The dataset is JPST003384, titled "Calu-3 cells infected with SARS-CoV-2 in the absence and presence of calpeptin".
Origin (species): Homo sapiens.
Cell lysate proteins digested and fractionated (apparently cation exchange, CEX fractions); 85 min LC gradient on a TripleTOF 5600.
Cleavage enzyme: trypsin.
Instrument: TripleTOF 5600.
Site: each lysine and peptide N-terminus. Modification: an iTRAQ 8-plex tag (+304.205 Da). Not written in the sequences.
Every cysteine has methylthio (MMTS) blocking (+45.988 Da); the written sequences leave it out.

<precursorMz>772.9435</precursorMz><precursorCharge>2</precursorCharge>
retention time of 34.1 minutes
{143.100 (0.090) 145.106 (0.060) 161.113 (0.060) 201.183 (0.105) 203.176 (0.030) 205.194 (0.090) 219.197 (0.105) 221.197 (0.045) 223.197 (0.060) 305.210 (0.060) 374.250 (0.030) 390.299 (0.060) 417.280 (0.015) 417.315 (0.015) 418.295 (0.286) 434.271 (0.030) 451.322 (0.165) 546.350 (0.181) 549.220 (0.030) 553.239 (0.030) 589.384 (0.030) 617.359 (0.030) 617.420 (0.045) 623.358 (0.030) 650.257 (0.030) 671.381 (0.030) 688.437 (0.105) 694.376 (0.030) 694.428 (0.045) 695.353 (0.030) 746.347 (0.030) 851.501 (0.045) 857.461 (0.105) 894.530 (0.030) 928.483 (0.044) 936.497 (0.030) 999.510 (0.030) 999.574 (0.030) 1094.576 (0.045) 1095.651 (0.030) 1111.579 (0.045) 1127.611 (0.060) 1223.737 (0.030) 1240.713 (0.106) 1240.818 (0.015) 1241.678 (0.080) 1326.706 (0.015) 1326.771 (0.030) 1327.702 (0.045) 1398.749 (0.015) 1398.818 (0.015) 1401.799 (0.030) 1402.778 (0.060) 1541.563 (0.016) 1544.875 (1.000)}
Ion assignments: 418.295 is b1, 546.350 is b2, 451.322 is y1, 688.437 is b4, 857.461 is y5, 305.210 is whole tag, 390.299 is a1, 1127.611 is y8, 851.501 is b5, 1094.576 is b8, 623.358 is y3
Assignment: LQAAYAGDK 98%
Modifications: only the fixed ones | Molecular formula: C55[13C]14H113N17[15N]2O20 | Monoisotopic mass: 1543.8820 Da | Error: -6.2 ppm | Bonds covered: 6 of 8 | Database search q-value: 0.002 | Observed mass: 1543.872 Da